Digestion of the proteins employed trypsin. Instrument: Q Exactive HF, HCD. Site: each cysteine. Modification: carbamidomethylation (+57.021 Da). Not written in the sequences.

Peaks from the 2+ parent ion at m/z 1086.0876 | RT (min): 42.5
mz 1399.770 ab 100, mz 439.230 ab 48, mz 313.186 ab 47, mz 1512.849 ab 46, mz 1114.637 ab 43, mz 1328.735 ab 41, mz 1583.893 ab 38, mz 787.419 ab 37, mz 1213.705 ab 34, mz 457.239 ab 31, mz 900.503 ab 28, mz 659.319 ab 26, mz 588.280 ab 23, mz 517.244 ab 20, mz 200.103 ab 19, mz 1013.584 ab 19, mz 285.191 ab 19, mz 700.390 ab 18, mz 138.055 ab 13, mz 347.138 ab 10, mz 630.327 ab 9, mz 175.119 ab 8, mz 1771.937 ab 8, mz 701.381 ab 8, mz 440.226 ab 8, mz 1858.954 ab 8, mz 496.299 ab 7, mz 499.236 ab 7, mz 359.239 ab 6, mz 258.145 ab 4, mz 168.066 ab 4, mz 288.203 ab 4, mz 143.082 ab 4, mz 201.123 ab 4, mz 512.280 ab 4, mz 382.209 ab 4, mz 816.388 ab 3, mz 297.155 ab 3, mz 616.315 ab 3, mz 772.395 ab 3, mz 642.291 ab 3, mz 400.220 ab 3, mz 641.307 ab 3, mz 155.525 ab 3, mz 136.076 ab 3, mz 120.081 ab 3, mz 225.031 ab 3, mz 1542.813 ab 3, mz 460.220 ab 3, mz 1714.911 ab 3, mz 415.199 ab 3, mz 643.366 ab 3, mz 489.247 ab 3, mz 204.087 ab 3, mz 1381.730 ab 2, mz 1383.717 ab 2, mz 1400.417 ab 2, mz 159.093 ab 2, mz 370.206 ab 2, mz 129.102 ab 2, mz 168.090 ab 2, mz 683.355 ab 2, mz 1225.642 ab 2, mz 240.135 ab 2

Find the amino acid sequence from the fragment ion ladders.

A neutral mass of 2170.161 Da follows from the precursor at m/z 1086.0876 with charge 2+.

The y ions, taken from the C-terminus, build up from water plus a proton (19.018):
y1 175.119: +156.101 = R
y2 288.203: +113.084 = L/I
y3 359.239: +71.036 = A
y4 496.299: +137.060 = H
y5 643.366: +147.067 = F
y6 700.390: +57.024 = G
y7 787.419: +87.029 = S
y8 900.503: +113.084 = L/I
y9 1013.584: +113.081 = L/I
y10 1114.637: +101.053 = T
y11 1213.705: +99.068 = V
y12 1328.735: +115.030 = D
y13 1399.770: +71.035 = A
y14 1512.849: +113.079 = L/I
y15 1583.893: +71.044 = A
y17 1771.937: +188.044 = a gap (could be G + M, in either order)
End of the y ladder to MH+: 399.23 = a stretch that the mass alone does not identify

We read the b series from the N-terminus, starting from a proton (1.007):
b(n) 143.082: +142.075 = perhaps A + A
b(n) 200.103: +57.021 = G
b(n) 313.186: +113.083 = L/I
b(n) 400.220: +87.034 = S
b(n) 457.239: +57.019 = G
b(n) 588.280: +131.041 = M
b(n) 659.319: +71.039 = A
b(n) 772.395: +113.076 = L/I

Reading, N- to C-terminus: [gap 142.075]GLSGMALADVTLLSGFHALR (unresolved stretches are given as masses). Mass does not tell L from I, so L stands for either.

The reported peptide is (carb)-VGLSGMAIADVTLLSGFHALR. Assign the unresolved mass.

- (carb)-V: calculated 142.074, observed 142.075
The whole peptide comes to 2170.157 Da, against 2170.161 measured.

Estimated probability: 90%
Fragment ions: 175.119 y1, 288.203 y2, 359.239 y3, 496.299 y4, 643.366 y5, 700.390 y6, 787.419 y7, 900.503 y8, 1013.584 y9, 1114.637 y10, 1213.705 y11, 1328.735 y12, 1399.770 y13, 1512.849 y14, 1583.893 y15, 1714.911 y16, 1771.937 y17, 143.082 b1, 200.103 b2, 313.186 b3, 400.220 b4, 457.239 b5, 588.280 b6, 659.319 b7, 772.395 b8, 683.355 y6-NH3, 382.209 b4-H2O, 439.230 b5-H2O, 641.307 b7-H2O, 285.191 a3, 201.123 internal LS, 240.135 internal GLS-H2O, 258.145 internal GLS, 347.138 internal SGMA, 120.081 imm. F